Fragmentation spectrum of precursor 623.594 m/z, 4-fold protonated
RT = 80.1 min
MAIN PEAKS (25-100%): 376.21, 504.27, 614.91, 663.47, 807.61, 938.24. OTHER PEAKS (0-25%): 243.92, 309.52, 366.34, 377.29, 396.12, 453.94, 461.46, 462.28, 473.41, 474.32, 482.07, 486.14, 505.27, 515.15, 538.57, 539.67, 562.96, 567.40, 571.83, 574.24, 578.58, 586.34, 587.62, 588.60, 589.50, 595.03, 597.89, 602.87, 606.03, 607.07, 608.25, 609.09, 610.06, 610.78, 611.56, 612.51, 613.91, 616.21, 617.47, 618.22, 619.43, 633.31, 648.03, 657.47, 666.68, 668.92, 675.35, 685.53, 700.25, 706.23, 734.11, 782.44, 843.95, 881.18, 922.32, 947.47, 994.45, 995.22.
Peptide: [TMT6plex]-NEINIDTLARDEFNLQK[TMT6plex]
Posterior probability: 0.99
Mods: a TMT 6/10/11-plex tag on the N-terminus and a TMT 6/10/11-plex tag on K17; Molecular formula: C103[13C]8H181N27[15N]2O35; Explained intensity: 43%; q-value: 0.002
Ion assignments:
| m/z | ion |
|---|---|
| 376.21 | y(1) |
| 377.29 | y(1) iso1 |
| 504.27 | y(2) |
| 505.27 | y(2) iso1 |
| 562.96 | b(8)-H2O^2+ |
| 571.83 | b(8)^2+ |
| 586.34 | b(3) |
| 617.47 | y(3) |
| 619.43 | precursor-H2O^4+ |
| 675.35 | y(9)^2+ |
| 685.53 | b(10)^2+ |
| 700.25 | b(4) |
| 782.44 | y(11)^2+ |
| 807.61 | b(12)^2+ |
| 881.18 | b(13)^2+ |
| 938.24 | b(14)^2+ |
| 994.45 | b(15)^2+ |

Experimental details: The sample was taken from Mus musculus. The protein sample was treated with trypsin for digestion. Fragmentation technique: CID. Fragments were measured at unit resolution, so match them within 0.5 m/z.